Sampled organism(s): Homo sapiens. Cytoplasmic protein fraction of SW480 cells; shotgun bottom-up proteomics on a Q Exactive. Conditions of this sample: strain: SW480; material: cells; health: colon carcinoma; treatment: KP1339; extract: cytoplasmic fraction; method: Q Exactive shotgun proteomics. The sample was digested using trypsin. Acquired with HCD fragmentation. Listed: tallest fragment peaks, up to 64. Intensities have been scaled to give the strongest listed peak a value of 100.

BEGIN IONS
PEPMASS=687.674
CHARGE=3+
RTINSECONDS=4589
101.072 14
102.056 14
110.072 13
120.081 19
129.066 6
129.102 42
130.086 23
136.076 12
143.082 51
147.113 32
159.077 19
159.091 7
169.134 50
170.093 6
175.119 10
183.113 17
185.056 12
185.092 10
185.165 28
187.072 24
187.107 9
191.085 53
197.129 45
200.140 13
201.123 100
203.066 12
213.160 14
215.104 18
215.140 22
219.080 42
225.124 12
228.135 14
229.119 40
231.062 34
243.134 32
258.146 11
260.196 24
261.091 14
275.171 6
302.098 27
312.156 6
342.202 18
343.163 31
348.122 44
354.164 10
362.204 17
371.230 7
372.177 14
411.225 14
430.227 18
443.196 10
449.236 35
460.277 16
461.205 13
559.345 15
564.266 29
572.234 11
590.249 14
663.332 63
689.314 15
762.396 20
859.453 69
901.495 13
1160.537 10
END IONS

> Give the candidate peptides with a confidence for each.
- SMEIEVLVDADPVVDSSQK (near certain)

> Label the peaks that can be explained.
{"imm Q": 101.072, "imm E": 102.056, "y1-H2O": 129.102, "y1-NH3": 130.086, "y1": 147.113, "a2": 191.085, "b2": 219.080, "y4(2+)": 225.124, "y2-NH3": 258.146, "y2": 275.171, "int DAD": 302.098, "int DPV": 312.156, "int IEV": 342.202, "b3": 348.122, "int EIE-H2O": 354.164, "y3": 362.204, "int EIE": 372.177, "int DPVV": 411.225, "y8(2+)": 430.227, "b4-H2O": 443.196, "y4": 449.236, "b4": 461.205, "y5": 564.266, "b5-H2O": 572.234, "b5": 590.249, "y6": 663.332, "b6": 689.314, "y7": 762.396, "y8": 859.453, "y11": 1160.537}

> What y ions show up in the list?
y1, y2, y3, y4, y5, y6, y7, y8 and y11.

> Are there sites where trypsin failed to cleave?
No site was missed.

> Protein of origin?
Cytosolic acyl coenzyme A thioester hydrolase (ACOT7, O00154), residues 303 to 321.

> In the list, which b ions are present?
b2, b3, b4, b5 and b6.